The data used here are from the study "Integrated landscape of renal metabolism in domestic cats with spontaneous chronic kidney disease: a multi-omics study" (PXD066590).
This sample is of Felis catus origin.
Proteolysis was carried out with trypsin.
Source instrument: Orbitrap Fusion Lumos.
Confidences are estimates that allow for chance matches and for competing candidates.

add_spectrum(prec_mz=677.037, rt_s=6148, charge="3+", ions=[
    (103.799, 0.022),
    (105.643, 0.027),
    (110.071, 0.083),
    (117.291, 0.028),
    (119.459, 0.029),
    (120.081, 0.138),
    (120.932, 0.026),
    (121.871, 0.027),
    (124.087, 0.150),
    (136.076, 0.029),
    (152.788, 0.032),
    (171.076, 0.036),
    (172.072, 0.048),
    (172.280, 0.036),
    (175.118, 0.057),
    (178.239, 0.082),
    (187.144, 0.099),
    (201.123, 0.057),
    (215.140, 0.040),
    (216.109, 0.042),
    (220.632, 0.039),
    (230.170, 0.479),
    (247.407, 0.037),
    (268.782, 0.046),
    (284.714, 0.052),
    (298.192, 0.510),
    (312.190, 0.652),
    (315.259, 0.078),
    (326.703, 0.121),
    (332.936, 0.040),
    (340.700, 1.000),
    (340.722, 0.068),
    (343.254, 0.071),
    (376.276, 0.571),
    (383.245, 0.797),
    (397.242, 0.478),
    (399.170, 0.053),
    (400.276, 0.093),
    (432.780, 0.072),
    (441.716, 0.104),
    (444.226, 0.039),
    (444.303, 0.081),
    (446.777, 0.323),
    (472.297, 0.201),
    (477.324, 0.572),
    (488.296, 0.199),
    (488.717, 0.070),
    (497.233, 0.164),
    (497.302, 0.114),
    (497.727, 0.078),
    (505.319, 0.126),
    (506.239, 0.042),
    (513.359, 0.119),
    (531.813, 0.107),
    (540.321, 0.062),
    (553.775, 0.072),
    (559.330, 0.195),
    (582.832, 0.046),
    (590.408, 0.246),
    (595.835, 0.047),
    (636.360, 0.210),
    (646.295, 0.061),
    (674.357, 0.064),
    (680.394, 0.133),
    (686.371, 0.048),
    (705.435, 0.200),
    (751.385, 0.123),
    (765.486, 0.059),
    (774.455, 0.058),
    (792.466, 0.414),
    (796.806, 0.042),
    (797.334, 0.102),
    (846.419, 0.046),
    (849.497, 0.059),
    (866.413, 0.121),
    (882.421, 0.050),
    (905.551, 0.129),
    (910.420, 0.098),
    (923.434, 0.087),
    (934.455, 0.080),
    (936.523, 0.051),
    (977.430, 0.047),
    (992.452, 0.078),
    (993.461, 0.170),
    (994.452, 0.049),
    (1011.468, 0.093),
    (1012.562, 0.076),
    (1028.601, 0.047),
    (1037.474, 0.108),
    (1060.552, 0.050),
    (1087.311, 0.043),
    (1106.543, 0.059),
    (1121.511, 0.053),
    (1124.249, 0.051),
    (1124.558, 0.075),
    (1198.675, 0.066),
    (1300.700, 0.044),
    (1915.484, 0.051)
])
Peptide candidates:
1) NGGLGHM(+15.99)NITLLSDLTK(+229.16) - secure
Monoisotopic mass: 2028.0877 Da
Protein's organism: Felis catus
Measured neutral mass: 2028.089 Da
Stretches of unproven order: N1-G2, G3-N8
Interpreted peaks:
- 110.071: immonium H
- 172.072: b2
- 230.170: tag ion
- 376.276: y1
- 399.170: b8++
- 477.324: y2
- 497.233: b10-H2O++
- 497.727: b10-NH3++
- 506.239: b10++
- 553.775: b11-H2O++
- 590.408: y3
- 705.435: y4
- 774.455: y5-H2O
- 792.466: y5
- 797.334: b8
- 846.419: b9-CH4SO
- 882.421: a9
- 905.551: y6
- 910.420: b9
- 993.461: b10-H2O
- 1011.468: b10
- 1060.552: b11-CH4SO
- 1106.543: b11-H2O
- 1124.558: b11